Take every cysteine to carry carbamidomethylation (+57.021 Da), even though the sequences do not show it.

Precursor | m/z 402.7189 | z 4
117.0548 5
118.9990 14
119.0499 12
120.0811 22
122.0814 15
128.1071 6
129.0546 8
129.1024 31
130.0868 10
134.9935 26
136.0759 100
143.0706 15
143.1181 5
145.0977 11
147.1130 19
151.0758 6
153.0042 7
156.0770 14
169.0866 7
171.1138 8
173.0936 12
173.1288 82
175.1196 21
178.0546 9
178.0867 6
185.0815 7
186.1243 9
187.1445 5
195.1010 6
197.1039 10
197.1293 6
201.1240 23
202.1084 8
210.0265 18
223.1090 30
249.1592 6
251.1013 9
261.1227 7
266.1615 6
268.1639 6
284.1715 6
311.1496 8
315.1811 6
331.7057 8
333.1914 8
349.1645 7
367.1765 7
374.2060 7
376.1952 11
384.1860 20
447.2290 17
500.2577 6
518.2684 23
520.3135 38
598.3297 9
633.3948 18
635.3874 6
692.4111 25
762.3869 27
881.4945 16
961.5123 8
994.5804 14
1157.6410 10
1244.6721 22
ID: SLYSYIGRPSSLHK (confident, 99%)
Molecular formula: C73H114N20O21
Calculated mass: 1606.8467 Da
Precursor mass error: -0.2 ppm
Intensity explained: 36%
Protein: Tryptophan synthase (TRP5, P00931)
Location: 344-357
Protein's organism: Saccharomyces cerevisiae
Precursor neutral mass: 1606.846 Da
Stretches of unproven order: S1-L2, G7-L12
What each peak is: 136.0759 -> imm(Y); 173.1288 -> a2; 129.1024 -> y1-H2O; 201.1240 -> b2; 1244.6721 -> y11; 147.1130 -> y1; 881.4945 -> y8; 994.5804 -> y9; 1157.6410 -> y10; 130.0868 -> y1-NH3; 266.1615 -> y2-H2O; 284.1715 -> y2

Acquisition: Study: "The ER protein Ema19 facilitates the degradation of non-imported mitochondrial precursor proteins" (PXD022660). The study covers Chlamydomonas reinhardtii and Saccharomyces cerevisiae. The sample: material: cell lysate; medium: full medium with 2% glucose; extract: GFP-Trap co-immunoprecipitation, on-bead tryptic digest. The protein sample was treated with trypsin for digestion. Data were collected on Q Exactive HF. Fragment peaks have been charge-reduced to 1+ wherever their charge could be determined.